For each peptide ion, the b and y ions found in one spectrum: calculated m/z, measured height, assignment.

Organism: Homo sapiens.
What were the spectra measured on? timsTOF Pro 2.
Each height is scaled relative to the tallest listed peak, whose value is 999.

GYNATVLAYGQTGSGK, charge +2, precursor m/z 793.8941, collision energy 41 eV
335.135 350 b3+
348.188 413 y4+
406.172 239 b4+
449.235 410 y5+
507.220 234 b5+
577.294 165 y6+
606.288 278 b6+
634.315 239 y7+
719.372 206 b7+
790.409 304 b8+
797.379 999 y8+
868.416 621 y9+
953.473 199 b9+
981.500 264 y10+
1080.568 250 y11+
1181.616 204 y12+
1239.600 195 b12+
1252.653 283 y13+
1366.696 378 y14+

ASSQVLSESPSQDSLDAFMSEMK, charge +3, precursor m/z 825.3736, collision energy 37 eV
374.167 858 b4+
407.196 551 y3+
473.235 597 b5+
494.228 456 y4+
586.320 394 b6+
625.268 999 y5+
673.352 375 b7+
701.305 513 y12++
772.337 371 y6+
793.347 318 y14++
802.394 260 b8+
836.863 463 y15++
843.374 498 y7+
889.426 731 b9+
901.385 306 y16++
944.901 498 y17++
958.401 348 y8+
1001.443 272 y18++
1071.485 536 y9+
1073.511 42 b11+
1273.544 425 y11+

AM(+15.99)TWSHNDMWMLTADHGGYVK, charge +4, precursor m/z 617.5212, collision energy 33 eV
388.190 589 y7++
422.674 886 b7++
523.287 553 y5+
530.775 969 y10++
660.346 999 y6+
704.268 648 b11++
775.373 434 y7+
846.410 565 y8+
947.458 315 y9+
1090.408 553 b9+

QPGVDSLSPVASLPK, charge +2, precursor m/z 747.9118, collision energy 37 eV
244.166 345 y2+
357.250 658 y3+
444.282 999 y4+
515.319 419 y5+
614.387 156 y6+
697.352 629 b7+
711.440 625 y7+
784.384 514 b8+
798.472 608 y8+
911.556 366 y9+
998.588 571 y10+
1051.542 345 b11+
1113.615 390 y11+
1251.658 259 b13+
1269.705 518 y13+

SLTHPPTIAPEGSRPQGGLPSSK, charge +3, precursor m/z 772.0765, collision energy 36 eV
439.230 490 b4+
536.283 438 b5+
585.815 410 y12++
633.336 824 b6+
722.881 509 b14++
773.415 999 y8+
841.447 470 y17++
870.468 462 y9+
918.504 318 b9+
938.500 553 y19++
1041.042 115 b21++
1170.623 338 y12+